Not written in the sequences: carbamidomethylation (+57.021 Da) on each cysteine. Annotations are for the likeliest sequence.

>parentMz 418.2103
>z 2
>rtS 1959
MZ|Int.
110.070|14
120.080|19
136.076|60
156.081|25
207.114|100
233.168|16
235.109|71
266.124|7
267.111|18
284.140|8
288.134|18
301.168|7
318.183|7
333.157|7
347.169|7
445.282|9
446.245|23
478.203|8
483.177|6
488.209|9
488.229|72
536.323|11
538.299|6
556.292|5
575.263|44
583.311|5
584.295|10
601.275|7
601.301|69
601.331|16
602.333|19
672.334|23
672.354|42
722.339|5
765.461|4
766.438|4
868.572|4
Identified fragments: {"y1 +H": 156.081, "y2 +Q": 284.140, "y4 +GF": 488.229, "y5 +L": 601.301, "y6 +A": 672.354, "b2 +YA": 235.109, "y2-NH3": 267.111, "y5-NH3": 584.295, "a2": 207.114, "LGF internal": 318.183, "GFQ internal": 333.157, "LGFQ internal": 446.245, "imm(H)": 110.070, "imm(F)": 120.080, "imm(Y)": 136.076}
Leading candidate: YALGFQH [95%]
PTMs: none
Molecular formula: C40H54N10O10
Intensity explained: 70%
Bond coverage: 5 of 6
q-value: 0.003
Observed mass: 834.406 Da
Specificity: one end was not made by the enzyme
Residues whose order the peaks leave open: G4-F5

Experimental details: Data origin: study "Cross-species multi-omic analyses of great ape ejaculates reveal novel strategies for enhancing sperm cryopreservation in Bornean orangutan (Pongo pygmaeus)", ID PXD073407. Organisms in this study: Pan troglodytes and Pongo pygmaeus. The sample: material: sperm cells. The protein sample was treated with trypsin for digestion. Source instrument: Orbitrap Fusion.